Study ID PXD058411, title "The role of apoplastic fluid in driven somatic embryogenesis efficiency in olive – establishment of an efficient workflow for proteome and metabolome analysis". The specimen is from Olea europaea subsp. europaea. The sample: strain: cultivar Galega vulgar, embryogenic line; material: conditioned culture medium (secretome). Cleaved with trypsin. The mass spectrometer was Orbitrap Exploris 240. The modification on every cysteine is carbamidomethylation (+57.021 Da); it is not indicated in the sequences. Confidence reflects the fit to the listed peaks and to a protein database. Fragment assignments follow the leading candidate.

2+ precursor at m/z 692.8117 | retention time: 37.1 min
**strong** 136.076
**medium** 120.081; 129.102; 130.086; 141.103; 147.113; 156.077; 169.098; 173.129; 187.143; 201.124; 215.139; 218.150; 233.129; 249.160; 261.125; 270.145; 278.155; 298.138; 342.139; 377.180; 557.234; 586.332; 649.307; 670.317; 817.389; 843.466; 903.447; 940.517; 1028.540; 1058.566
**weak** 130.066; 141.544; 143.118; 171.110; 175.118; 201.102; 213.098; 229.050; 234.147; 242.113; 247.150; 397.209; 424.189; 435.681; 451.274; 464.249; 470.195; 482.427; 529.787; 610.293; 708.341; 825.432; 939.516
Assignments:
156.077: y1 +H
213.098: y2 +G
342.139: y3 +E
470.195: y5 +GA
557.234: y6 +S
670.317: y7 +I
817.389: y8 +F
649.307: y12++
242.113: b3 +SGP
424.189: int. PYY
120.081: imm. F
136.076: imm. Y
Assignment: SGPYYFISGAEGH - confident, 99%
Chemical formula: C64H85N15O20
Mass error: -0.5 ppm
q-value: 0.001
Cleavage: one end was not made by the enzyme
Stretches of unproven order: G2-P3, G9-A10